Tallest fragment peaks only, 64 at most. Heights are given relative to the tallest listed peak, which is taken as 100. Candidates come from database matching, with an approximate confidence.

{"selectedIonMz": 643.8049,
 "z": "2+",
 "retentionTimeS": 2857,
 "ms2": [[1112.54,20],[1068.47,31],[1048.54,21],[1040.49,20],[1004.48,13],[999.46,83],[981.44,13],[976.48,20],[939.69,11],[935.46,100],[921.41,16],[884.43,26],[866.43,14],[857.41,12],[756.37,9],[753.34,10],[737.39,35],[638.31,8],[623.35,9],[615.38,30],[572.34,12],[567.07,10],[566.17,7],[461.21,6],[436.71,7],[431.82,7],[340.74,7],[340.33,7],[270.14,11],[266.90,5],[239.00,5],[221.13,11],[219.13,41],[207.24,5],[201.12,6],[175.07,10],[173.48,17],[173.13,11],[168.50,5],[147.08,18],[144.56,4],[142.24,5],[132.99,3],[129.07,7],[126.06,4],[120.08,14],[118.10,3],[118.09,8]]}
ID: SSLDM(ox)NRTFTV (99%)
Mods: oxidation on M5; Elemental formula: C53H87N15O20S; Calculated mass: 1285.5973 Da; Mass error: -1.6 ppm; Explained intensity: 71%; Bond coverage: 8 of 10; From protein: RalBP1-associated Eps domain-containing protein 1 (REPS1, Q96D71); Protein positions: 561-571; Species: Homo sapiens; Measured neutral mass: 1285.595 Da
Peak annotations: 118.09 -> y1, 120.08 -> F immonium, 147.08 -> a2, 175.07 -> b2, 201.12 -> y2-H2O, 219.13 -> y2, 270.14 -> b3-H2O, 461.21 -> b8++, 623.35 -> y5, 737.39 -> y6, 756.37 -> b7-CH4SO, 857.41 -> b8-CH4SO, 866.43 -> y7-H2O, 884.43 -> y7, 921.41 -> b8, 935.46 -> y8-CH4SO, 981.44 -> y8-H2O, 999.46 -> y8, 1004.48 -> b9-CH4SO, 1040.49 -> a9, 1048.54 -> y9-CH4SO, 1068.47 -> b9, 1112.54 -> y9

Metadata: The sample was sourced from Homo sapiens. Experimental condition: run type: fraction series; strain: SK-N-MC expressing HLA-A*02:01; material: cells; health: Ewing sarcoma; treatment: untreated; extract: HLA class I peptides (bb7.2 immunoprecipitation); fraction: 10. The analysis was done without digesting the sample with a protease. Data were collected on Orbitrap Fusion.